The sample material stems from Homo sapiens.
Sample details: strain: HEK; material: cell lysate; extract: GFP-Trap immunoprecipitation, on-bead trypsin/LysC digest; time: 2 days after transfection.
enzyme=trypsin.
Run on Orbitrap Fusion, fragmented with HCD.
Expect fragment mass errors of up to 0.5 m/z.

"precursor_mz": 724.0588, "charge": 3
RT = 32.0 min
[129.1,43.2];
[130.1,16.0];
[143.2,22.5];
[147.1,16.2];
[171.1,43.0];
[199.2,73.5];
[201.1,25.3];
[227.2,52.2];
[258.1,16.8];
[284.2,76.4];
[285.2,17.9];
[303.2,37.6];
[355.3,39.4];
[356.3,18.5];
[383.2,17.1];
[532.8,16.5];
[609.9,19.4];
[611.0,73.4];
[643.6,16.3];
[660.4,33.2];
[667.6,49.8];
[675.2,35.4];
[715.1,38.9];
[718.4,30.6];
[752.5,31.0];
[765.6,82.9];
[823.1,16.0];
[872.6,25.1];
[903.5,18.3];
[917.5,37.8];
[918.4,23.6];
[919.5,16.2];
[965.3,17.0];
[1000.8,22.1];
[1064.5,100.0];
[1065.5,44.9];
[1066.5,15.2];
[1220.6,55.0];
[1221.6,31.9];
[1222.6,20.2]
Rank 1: VAANAVDPKNDSHVLIELHK
ID confidence: 99%
Lower-ranked matches: none close
Formula: C95H156N28O30; Theoretical neutral mass: 2169.1542 Da; Cleavages seen: 9 of 19; Taxon: Homo sapiens; Measured neutral mass: 2169.155 Da; Order taken from the database: V1-A2, N4-A5, V6-D7, P8-H13, L15-E17
Peak annotations:
129.1 → y1-H2O
143.2 → a2
147.1 → y1
171.1 → b2
199.2 → y3 2+
284.2 → y2
660.4 → b13 2+
667.6 → y18 3+
718.4 → precursor-H2O 3+
752.5 → y6
765.6 → y13 2+
823.1 → y14 2+ or b16 2+
872.6 → y15 2+
965.3 → y17 2+
1000.8 → y18 2+